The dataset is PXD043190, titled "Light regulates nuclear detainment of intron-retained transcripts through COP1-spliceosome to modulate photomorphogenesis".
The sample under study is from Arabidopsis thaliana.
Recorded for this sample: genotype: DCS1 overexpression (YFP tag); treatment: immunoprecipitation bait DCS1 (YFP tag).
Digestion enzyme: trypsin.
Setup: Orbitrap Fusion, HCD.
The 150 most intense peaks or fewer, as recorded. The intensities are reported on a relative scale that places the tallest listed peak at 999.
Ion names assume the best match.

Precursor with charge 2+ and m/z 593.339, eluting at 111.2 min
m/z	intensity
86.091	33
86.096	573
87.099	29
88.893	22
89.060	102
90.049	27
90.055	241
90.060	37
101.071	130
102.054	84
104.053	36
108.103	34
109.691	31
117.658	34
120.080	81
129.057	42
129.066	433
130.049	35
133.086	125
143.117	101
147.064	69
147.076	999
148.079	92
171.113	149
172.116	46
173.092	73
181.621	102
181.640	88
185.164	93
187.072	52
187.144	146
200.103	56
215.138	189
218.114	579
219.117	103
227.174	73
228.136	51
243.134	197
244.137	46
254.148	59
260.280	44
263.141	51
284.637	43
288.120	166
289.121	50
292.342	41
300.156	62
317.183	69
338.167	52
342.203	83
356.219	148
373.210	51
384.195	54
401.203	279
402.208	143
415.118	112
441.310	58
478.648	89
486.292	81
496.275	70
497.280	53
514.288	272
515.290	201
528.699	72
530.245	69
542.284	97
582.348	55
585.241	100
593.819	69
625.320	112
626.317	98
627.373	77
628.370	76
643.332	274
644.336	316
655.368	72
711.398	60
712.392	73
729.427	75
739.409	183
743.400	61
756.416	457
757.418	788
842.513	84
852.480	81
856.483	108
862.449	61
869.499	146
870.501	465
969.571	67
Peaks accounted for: imm(L/I) = 86.096 | imm(L/I)+i = 87.099 | y1 = 90.055 | imm(E) = 102.054 | y2-H2O = 129.066 | y2 = 147.076 | y2+i = 148.079 | a2 = 187.144 | y3-H2O = 200.103 | b2 = 215.138 | y3 = 218.114 | y3+i = 219.117 | VAG internal = 228.136 | b3-H2O = 254.148 | TGE internal = 288.120 | TGE internal+i = 289.121 | GEI internal = 300.156 | y4 = 317.183 | EIV internal = 342.203 | EIL internal = 356.219 | a4 = 373.210 | b4 = 401.203 | b4+i = 402.208 | a5 = 486.292 | b5-H2O = 496.275 | b5 = 514.288 | b6 = 627.373 | b7 = 756.416 | b8 = 869.499
Best hit: ITGEILEIVAGA
Confidence: 90%
Alternatives: ITGELLEIVAGA (prob. 10%)
These differ only by I and L, which have the same mass.
PTMs: none
Chemical formula: C53H92N12O18
Theoretical neutral mass: 1184.6653 Da
Intensity explained: 48%
Measured neutral mass: 1184.663 Da
Peptide ends: one end was not made by the enzyme
Residues whose order the peaks leave open: I1-T2, G3-E4